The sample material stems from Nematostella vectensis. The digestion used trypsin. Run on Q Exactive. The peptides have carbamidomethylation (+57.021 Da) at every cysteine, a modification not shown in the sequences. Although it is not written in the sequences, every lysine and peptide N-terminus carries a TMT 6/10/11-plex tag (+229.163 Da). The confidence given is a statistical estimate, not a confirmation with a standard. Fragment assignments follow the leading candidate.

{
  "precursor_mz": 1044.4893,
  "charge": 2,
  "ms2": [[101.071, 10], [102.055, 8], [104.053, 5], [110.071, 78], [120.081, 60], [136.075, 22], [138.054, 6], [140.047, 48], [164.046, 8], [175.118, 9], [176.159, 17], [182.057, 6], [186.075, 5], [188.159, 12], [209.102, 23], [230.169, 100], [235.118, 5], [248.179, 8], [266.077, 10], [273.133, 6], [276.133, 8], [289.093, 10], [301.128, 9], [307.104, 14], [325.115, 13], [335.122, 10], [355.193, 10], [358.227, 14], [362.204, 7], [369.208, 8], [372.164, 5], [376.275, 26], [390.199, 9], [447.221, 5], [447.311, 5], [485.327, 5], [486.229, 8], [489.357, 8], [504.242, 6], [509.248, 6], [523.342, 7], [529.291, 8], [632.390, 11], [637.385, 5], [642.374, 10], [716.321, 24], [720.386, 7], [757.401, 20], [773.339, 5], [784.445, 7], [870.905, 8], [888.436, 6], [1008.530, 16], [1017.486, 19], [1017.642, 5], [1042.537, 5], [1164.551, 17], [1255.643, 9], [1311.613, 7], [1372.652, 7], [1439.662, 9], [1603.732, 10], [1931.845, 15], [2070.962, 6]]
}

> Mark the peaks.
486.229 [y5], 358.227 [b1 +Q], 529.291 [b3 +GN], 642.374 [b4 +L], 757.401 [b5 +D], 888.436 [b6 +M], 1017.486 [b7 +E], 1164.551 [b8 +F], 1311.613 [b9 +F], 1439.662 [b10 +Q], 372.164 [int. YHA], 101.071 [immonium Q], 102.055 [immonium E], 104.053 [immonium M], 110.071 [immonium H], 120.081 [immonium F], 136.075 [immonium Y], 230.169 [tag ion]

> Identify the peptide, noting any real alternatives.
QGNLDMEFFQYHASTA [99%]